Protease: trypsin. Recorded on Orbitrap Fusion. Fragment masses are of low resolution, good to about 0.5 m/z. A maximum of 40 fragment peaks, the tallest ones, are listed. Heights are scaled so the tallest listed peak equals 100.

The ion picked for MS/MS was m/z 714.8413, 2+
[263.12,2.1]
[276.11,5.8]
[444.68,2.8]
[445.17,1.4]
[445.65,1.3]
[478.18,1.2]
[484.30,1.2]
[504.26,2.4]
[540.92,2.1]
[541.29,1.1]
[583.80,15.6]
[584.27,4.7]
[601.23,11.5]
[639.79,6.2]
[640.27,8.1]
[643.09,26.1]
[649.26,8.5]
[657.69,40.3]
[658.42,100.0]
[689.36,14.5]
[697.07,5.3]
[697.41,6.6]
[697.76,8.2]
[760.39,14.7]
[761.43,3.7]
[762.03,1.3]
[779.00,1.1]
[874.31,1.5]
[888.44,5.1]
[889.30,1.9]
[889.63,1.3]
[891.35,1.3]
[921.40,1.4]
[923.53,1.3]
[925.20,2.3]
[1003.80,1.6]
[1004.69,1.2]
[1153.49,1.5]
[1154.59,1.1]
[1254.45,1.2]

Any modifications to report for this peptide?
Negative.

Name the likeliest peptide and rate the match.
- FDYDKAGQVETR [0.99]

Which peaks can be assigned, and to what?
276.11: y2 | 504.26: y4 | 689.36: y6 | 760.39: y7 | 888.44: y8 | 444.68: y8++ | 583.80: y10++ | 263.12: b2 | 1153.49: b10 | 761.43: y7 M+1 | 889.30: y8 M+1 | 1154.59: b10 M+1

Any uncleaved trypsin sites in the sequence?
Yes: after K5 (1 in all).

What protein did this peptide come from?
Jacalin-related lectin 11 (JAL11, Q5XF82), residues 187 to 198; the same sequence is also encoded elsewhere (other genes: 3).

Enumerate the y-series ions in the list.
y2, y4, y6, y7, y8 and y10.

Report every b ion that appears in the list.
b2 and b10.